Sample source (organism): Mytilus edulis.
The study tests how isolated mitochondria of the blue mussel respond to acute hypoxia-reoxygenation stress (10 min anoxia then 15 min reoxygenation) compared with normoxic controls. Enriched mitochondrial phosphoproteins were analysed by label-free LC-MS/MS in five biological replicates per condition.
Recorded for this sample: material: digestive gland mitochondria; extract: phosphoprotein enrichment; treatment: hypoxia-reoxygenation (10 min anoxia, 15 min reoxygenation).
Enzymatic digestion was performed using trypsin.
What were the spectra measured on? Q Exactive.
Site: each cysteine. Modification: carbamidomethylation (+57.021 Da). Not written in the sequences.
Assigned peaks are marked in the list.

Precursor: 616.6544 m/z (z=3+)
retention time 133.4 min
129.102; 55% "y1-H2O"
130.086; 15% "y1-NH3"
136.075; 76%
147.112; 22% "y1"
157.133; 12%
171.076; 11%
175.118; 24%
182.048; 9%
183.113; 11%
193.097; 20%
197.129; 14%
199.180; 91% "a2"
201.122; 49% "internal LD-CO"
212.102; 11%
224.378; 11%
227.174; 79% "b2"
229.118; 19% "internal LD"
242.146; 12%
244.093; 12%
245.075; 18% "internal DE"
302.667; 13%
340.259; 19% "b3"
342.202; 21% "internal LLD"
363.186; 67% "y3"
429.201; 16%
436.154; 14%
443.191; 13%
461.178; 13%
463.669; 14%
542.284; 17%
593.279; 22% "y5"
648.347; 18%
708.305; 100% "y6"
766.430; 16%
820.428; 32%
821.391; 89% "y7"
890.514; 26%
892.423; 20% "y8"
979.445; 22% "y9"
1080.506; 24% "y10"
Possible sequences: {"ILLLDEATSALDTESEK": 0.99}
Modifications: none
Elemental formula: C79H134N18O32
Error: +0.1 ppm
Intensity explained: 64%
Bond coverage: 10 of 16
Neutral mass: 1846.941 Da
Stretches of unproven order: L4-A7, T13-E14, S15-E16